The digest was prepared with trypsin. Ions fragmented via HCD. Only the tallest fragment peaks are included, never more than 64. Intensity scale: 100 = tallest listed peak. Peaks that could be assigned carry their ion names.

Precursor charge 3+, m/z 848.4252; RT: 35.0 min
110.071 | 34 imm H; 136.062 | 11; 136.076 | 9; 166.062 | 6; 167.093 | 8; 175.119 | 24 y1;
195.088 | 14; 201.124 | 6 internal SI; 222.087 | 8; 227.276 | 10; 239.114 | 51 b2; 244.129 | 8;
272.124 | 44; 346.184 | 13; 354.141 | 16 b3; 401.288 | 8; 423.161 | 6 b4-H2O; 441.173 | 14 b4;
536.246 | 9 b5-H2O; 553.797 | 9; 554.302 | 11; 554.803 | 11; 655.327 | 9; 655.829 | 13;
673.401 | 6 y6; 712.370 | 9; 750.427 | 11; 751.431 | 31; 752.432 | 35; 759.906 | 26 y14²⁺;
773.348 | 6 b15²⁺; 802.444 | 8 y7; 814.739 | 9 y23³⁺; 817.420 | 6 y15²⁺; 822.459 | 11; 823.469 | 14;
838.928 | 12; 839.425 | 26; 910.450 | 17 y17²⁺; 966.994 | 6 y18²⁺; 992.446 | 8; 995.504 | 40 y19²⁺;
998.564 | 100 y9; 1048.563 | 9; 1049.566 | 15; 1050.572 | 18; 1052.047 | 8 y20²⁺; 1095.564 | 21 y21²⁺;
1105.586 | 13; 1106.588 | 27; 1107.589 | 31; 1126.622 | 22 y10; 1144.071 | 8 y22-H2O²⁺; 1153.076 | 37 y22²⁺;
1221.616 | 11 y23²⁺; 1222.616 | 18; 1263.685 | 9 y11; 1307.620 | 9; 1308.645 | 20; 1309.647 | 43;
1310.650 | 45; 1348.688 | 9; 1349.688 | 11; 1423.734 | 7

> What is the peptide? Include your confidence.
- THDSIGLGEDGPTHQPVEQVASLR 0.99